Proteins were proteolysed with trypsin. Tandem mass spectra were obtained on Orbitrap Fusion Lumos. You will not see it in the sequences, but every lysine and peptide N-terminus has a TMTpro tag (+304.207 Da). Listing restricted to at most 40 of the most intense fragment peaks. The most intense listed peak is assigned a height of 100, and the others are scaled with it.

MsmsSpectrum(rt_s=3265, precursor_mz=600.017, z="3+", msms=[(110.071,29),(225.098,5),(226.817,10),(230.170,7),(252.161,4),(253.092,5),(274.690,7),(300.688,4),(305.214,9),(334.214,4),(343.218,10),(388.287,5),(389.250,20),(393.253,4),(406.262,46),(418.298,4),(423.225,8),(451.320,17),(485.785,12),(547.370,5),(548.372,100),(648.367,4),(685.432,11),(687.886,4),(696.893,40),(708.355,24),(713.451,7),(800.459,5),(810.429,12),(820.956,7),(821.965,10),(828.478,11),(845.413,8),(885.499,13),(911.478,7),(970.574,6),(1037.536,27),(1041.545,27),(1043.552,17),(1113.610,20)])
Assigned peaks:
- 451.320: y1+
- 548.372: y2+
- 274.690: y2++
- 685.432: y3+
- 343.218: y3++
- 800.459: y4+
- 485.785: y6++
- 648.367: y9++
- 696.893: y10++
- 406.262: b1+
- 713.451: b4+
- 828.478: b5+
- 885.499: b6+
- 1113.610: b8+
- 687.886: y10-H2O++
- 225.098: internal DH-CO
- 253.092: internal DH
- 423.225: internal PPID
- 110.071: immonium H
- 305.214: whole tag
Best hit: TPPIDGIDHPK
Confidence: firm, 99%
Mods: only the fixed ones
Chemical formula: C69[13C]14H134N16[15N]4O23
Calculated monoisotopic mass: 1797.0282 Da
Explained intensity: 63%
Cleavages seen: 9 of 10
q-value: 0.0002
Neutral mass: 1797.029 Da